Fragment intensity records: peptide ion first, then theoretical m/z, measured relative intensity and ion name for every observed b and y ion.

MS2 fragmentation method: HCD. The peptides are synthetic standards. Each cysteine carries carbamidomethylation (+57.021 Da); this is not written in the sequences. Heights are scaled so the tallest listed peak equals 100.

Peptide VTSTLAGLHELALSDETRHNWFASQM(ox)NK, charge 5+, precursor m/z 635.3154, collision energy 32
131.081	2	y2++
147.113	15	y1
201.123	100	b2
261.156	16	y2
312.145	3	y5++
408.191	17	y3
502.287	2	b5
536.250	8	y4
622.944	7	y15+++
623.282	51	y5
660.639	7	y16+++
684.318	6	y17+++
694.319	74	y6
722.013	3	y18+++
768.362	14	y12++
810.713	20	y20+++
832.884	12	y13++
841.387	39	y7
867.415	19	y22+++
890.397	14	y14++
891.094	43	y23+++
928.789	29	y24+++
933.913	38	y15++
962.471	10	y25+++
990.455	20	y16++
991.482	18	y26+++
1025.974	16	y17++
1027.467	13	y8
1082.516	17	y18++
1147.037	15	y19++
1215.566	5	y20++

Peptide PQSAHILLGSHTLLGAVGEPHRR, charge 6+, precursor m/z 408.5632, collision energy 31
175.119	15	y1
226.119	5	b2
234.643	2	y3++
261.127	11	b5++
283.169	41	y4++
284.160	3	y7+++
317.669	10	b6++
347.691	3	y5++
374.211	7	b7++
376.202	100	y6++
414.891	23	b12+++
425.736	33	y7++
430.753	3	b8++
452.586	4	b13+++
461.254	6	y8++
489.765	9	y9++
509.288	8	b15+++
521.247	19	b5
565.332	4	y4
571.309	10	b11++
621.833	15	b12++
634.331	5	b6
678.375	5	b13++
747.415	3	b7
763.428	6	b15++

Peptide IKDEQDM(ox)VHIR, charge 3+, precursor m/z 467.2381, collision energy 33
175.119	44	y1
213.135	15	y3++
242.186	12	b2
262.669	3	y4++
288.203	48	y2
336.187	14	y5++
357.213	6	b3
365.174	3	b6++
393.700	9	y6++
425.262	100	y3
457.729	17	y7++
522.251	10	y8++
524.330	40	y4
579.764	68	y9++
614.314	2	b5
643.812	69	y10++
671.366	17	y5
729.341	7	b6
786.393	33	y6
876.377	3	b7
914.451	18	y7
1043.494	5	y8
1112.504	1	b9
1158.521	5	y9

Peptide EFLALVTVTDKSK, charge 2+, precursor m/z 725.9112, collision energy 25
147.113	4	y1
234.145	7	y2
277.118	42	b2
362.240	13	y3
390.202	35	b3
461.239	38	b4
477.267	7	y4
495.795	5	y9++
531.314	13	y10++
574.324	34	b5
578.314	20	y5
587.856	40	y11++
661.390	12	y12++
673.392	21	b6
677.383	19	y6
774.440	7	b7
778.430	99	y7
873.508	1	b8
877.499	100	y8
990.583	73	y9
1061.620	65	y10
1089.583	3	b10
1174.704	22	y11
1304.710	5	b12

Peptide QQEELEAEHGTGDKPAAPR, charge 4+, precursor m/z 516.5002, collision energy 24
175.119	2	y1
256.153	46	y5++
257.124	7	b2
272.172	3	y2
320.200	8	y6++
343.209	3	y3
369.528	8	y11+++
412.542	4	y12+++
414.246	8	y4
436.221	40	y13+++
479.236	81	y14+++
485.259	16	y10++
511.299	32	y5
515.210	2	b4
516.930	100	y15+++
553.789	18	y11++
559.945	53	y16+++
576.252	2	b10++
602.959	63	y17+++
618.310	7	y12++
645.645	2	y18+++
653.829	12	y13++
718.350	18	y14++
757.336	2	b6
774.892	5	y15++

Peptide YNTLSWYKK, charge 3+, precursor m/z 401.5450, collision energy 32
147.113	60	y1
219.639	2	y3++
275.208	63	y2
278.114	27	b2
312.679	4	y4++
356.195	12	y5++
379.161	10	b3
412.737	8	y6++
438.271	56	y3
463.261	4	y7++
520.282	3	y8++
624.350	32	y4
711.382	100	y5
824.466	30	y6
925.514	5	y7

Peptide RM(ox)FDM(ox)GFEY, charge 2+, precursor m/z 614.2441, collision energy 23
182.081	66	y1
304.144	3	b2
311.124	27	y2
357.141	5	b5++
385.652	15	b6++
451.212	4	b3
459.186	40	b7++
515.214	5	y4
523.707	60	b8++
566.239	12	b4
662.249	2	y5
713.275	22	b5
770.296	58	b6
777.276	1	y6
917.364	100	b7
924.344	1	y7
1046.407	82	b8

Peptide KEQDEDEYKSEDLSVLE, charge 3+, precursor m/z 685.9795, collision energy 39
148.060	100	y1
258.145	11	b2
261.145	66	y2
386.203	8	b3
501.230	10	b4
626.770	5	b10++
630.273	9	b5
745.300	15	b6
748.805	13	b12++
874.342	14	b7
1037.406	26	b8
1165.501	3	b9
1496.602	2	b12

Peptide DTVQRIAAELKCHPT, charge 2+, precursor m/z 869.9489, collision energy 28
217.118	16	y2
354.177	10	y3
514.208	8	y4
549.301	1	b10++
600.310	2	b5
642.303	3	y5
648.348	1	y11++
693.364	4	b12++
712.377	1	y12++
713.394	2	b6
755.387	4	y6
761.893	100	b13++
784.431	3	b7
810.420	12	b14++
812.435	18	y14++
855.468	3	b8
884.429	2	y7
955.467	1	y8
984.511	7	b9
1026.504	1	y9
1097.595	5	b10
1139.588	1	y10
1225.690	7	b11
1295.689	1	y11
1385.721	2	b12
1522.779	1	b13
1522.816	1	y13

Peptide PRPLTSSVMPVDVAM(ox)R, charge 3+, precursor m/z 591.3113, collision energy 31
175.119	14	y1
254.161	6	b2
283.176	2	b5++
370.208	21	b7++
393.191	7	y3
402.208	77	y7++
419.743	12	b8++
467.728	20	y8++
485.263	6	b9++
492.260	13	y4
533.789	3	b10++
607.287	32	y5
640.837	3	b12++
652.378	3	b6
706.355	19	y6
739.410	86	b7
803.408	100	y7
838.478	74	b8
934.448	12	y8
969.519	35	b9

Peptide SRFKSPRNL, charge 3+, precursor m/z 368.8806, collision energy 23
132.102	4	y1
244.140	10	b2
246.145	1	y2
250.153	29	y4++
260.156	8	b4++
293.669	14	y5++
303.672	54	b5++
391.209	12	b3
402.246	7	y3
430.248	3	b7++
431.251	2	y7++
487.270	17	b8++
499.299	100	y4
519.304	57	b4
586.331	33	y5
606.336	5	b5

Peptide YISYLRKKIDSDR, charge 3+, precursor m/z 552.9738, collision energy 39
175.119	61	y1
277.155	8	b2
290.146	2	y2
364.187	4	b3
367.196	1	y6++
377.178	49	y3
492.205	8	y4
509.294	2	y8++
526.816	1	b8++
565.836	5	y9++
605.289	8	y5
647.367	9	y10++
690.883	100	y11++
733.384	6	y6
747.425	17	y12++
861.479	6	y7
924.530	1	b7

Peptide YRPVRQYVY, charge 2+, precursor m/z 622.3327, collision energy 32
182.081	12	y1
281.150	5	y2
320.172	29	b2
336.701	10	b5++
400.730	7	b6++
462.751	4	y7++
482.262	12	b7++
516.293	3	b4
531.796	13	b8++
540.801	85	y8++
672.394	5	b5
728.373	3	y5
827.441	2	y6
924.494	100	y7